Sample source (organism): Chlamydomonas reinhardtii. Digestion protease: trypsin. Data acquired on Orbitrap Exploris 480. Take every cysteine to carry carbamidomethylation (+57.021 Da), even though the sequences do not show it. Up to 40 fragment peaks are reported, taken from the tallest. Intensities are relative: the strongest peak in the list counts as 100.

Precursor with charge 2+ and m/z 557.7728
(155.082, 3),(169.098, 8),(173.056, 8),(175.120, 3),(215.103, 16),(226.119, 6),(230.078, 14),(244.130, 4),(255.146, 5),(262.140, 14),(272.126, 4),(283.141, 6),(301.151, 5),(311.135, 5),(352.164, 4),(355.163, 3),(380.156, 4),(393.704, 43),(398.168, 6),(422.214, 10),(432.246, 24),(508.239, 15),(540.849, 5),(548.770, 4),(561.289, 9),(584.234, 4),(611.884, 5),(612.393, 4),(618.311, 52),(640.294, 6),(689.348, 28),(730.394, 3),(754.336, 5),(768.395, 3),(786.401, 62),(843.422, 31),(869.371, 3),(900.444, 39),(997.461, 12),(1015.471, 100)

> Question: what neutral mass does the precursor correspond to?
Take the m/z, subtract 1.00728, multiply what remains by 2, and you get 1113.531 Da.

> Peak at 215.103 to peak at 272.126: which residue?
Between the peaks lies a gap of 57.023, matching glycine (G), for which the residue mass is 57.021.

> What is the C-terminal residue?
That is lysine (K).

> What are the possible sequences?
VN(deam)GGPAGEGLDK, probability 99%

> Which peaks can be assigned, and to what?
y2 = 262.140; y4 = 432.246; y5 = 561.289; y6 = 618.311; y7 = 689.348; y8 = 786.401; y8^2 = 393.704; y9 = 843.422; y9^2 = 422.214; y10 = 900.444; y11 = 1015.471; y11^2 = 508.239; b2 = 215.103; b3 = 272.126; y8-H2O = 768.395; y11-H2O = 997.461; b4-H2O = 311.135; a3 = 244.130; p-H2O^2 = 548.770; int GP = 155.082; int PA = 169.098; int N(deam)G = 173.056; int GPA = 226.119; int N(deam)GG = 230.078; int GGPA = 283.141; int PAGE = 355.163